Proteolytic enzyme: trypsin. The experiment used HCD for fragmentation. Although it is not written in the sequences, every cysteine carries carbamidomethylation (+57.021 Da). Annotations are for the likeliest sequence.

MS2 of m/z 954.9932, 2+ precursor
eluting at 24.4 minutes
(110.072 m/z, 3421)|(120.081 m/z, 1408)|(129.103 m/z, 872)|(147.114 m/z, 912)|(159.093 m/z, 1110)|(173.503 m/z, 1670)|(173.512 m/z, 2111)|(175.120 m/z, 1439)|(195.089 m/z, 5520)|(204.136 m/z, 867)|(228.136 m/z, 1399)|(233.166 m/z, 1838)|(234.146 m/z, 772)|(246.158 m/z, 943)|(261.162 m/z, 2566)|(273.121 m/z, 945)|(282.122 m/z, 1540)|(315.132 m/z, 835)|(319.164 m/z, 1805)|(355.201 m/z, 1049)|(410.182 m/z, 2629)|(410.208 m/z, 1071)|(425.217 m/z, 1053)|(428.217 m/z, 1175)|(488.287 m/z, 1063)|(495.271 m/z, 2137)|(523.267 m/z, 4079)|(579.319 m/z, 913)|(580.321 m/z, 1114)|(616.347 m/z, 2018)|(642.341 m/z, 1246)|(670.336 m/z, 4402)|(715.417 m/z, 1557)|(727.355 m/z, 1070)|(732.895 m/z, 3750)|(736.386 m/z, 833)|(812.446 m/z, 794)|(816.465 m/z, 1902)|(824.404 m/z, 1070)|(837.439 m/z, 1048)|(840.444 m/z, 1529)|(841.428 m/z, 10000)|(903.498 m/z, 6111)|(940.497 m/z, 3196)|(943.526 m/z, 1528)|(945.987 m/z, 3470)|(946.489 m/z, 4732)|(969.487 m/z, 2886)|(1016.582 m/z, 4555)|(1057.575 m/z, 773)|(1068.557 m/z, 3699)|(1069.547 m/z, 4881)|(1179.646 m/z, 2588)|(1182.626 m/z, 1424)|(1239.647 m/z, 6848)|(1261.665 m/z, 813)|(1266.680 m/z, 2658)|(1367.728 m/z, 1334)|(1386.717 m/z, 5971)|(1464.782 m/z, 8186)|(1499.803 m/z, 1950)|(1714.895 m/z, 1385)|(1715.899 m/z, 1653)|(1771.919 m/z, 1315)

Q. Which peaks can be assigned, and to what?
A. y1 +R (175.12), y3 +YS (425.22), y7 (841.43), y8 +V (940.50), y9 +E (1069.55), y10 +L (1182.63), y11 +G (1239.65), y12 +F (1386.72), y13 +L (1499.80), y15 +SQ (1714.90), y16 +G (1771.92), b2 +HG (195.09), b3 +S (282.12), b4 +Q (410.18), b5 +L (523.27), b6 +F (670.34), b7 +G (727.36), b8 +L (840.44), b9 +E (969.49), b10 +V (1068.56), a5 (495.27), a6 (642.34), a8 (812.45), prec-H2O++ (945.99), int. LF-CO (233.17), int. LF (261.16), int. GSQ (273.12), H immonium (110.07), F immonium (120.08), prec-H2O++ M+1 (946.49), y15 M+1 (1715.90)

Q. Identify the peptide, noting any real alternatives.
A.
1) HGSQLFGLEVPGYVYSR [0.99]

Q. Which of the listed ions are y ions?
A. y1, y3, y7, y8, y9, y10, y11, y12, y13, y15 and y16.